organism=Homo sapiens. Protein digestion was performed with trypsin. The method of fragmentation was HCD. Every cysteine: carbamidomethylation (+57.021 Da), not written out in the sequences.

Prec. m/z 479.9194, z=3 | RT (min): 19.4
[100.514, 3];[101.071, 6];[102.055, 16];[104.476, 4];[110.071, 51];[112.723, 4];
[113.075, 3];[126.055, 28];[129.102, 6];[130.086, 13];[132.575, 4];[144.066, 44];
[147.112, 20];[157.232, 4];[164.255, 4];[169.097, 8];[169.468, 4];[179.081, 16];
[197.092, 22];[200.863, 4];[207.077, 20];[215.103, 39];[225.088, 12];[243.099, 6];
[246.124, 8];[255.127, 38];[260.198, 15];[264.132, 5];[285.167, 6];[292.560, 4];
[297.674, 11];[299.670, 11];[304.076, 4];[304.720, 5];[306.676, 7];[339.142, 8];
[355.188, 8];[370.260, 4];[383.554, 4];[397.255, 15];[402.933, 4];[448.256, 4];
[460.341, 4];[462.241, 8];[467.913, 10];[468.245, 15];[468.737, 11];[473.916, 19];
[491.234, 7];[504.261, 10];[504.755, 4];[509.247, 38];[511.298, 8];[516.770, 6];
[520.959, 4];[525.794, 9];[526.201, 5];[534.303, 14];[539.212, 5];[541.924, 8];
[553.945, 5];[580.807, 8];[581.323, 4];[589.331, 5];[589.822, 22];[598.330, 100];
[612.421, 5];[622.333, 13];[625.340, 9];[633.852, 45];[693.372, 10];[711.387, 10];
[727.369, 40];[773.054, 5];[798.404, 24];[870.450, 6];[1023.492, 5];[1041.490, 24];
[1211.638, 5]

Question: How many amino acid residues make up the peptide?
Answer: The peptide has 12 residues.

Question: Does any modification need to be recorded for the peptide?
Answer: Yes. Reportable: acetylation on the N-terminus.

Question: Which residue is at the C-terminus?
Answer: Lysine, K.

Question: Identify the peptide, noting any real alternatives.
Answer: (ac)-EAQRIAESNHIK (prob. 0.99)

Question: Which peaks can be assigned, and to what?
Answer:
598.330  y5
110.071  imm. H
633.852  y11²⁺
144.066  a1
727.369  y6
215.103  a2
255.127  b4-H2O²⁺
509.247  b4-H2O
798.404  y7
1041.490  b9
589.822  y10-NH3²⁺
147.112  y1
473.916  prec-H2O³⁺
102.055  imm. E
397.255  y3
260.198  y2
534.303  y9²⁺
622.333  b5-H2O
130.086  y1-NH3
225.088  b2-H2O
299.670  y5²⁺
711.387  b6
693.372  b6-H2O
525.794  y9-NH3²⁺
625.340  y11-NH3²⁺
339.142  internal SNH
511.298  y4
355.188  y6-H2O²⁺
285.167  internal QR
101.071  imm. Q
129.102  y1-H2O
243.099  b2
264.132  b4²⁺
1023.492  b9-H2O
589.331  y10-H2O²⁺

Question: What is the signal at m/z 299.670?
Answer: The m/z 299.670 peak is y5²⁺, meaning the last 5 residues (SNHIK), charge 2+.

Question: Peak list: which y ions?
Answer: y1, y2, y3, y4, y5, y6, y7, y9 and y11.

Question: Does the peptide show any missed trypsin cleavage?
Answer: Total missed: 1 (after R4).

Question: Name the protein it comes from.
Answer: Alpha-actinin-4 (ACTN4, O43707), residues 593 to 604.